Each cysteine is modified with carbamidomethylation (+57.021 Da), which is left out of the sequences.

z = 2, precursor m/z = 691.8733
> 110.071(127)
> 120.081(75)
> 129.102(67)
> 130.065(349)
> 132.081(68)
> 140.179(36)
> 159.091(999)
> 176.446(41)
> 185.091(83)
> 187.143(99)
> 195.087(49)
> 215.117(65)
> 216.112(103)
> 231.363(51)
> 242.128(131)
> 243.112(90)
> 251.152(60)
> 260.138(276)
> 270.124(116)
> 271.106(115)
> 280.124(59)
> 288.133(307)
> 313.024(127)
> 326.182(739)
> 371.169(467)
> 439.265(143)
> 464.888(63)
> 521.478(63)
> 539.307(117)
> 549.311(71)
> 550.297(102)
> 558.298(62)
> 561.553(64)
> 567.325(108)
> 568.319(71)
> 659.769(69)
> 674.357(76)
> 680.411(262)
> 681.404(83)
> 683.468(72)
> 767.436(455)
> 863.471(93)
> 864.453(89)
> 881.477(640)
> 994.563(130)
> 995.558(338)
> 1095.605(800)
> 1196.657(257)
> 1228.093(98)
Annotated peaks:
  326.182 y3 +HGL
  439.265 y4 +L
  567.325 y5 +Q
  680.411 y6 +L
  767.436 y7 +S
  881.477 y8 +N
  994.563 y9 +L
  1095.605 y10 +T
  1196.657 y11 +T
  288.133 b2 +WT
  550.297 y5-NH3
  863.471 y8-H2O
  864.453 y8-NH3
  539.307 y10-H2O 2+
  270.124 b2-H2O
  371.169 b3-H2O
  260.138 a2
  195.087 int. HG
  110.071 H immonium
  159.091 W immonium
Ranking:
* WTTLNSLQLHGL (confidence 99%)
Modified residues: none; Elemental formula: C63H99N17O18; Monoisotopic mass: 1381.7354 Da; Intensity explained: 70%; Species: Homo sapiens; Neutral mass: 1381.732 Da; Residues the ladder does not order: H10-L12

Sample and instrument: The material is from Homo sapiens. Fragmentation was carried out by HCD.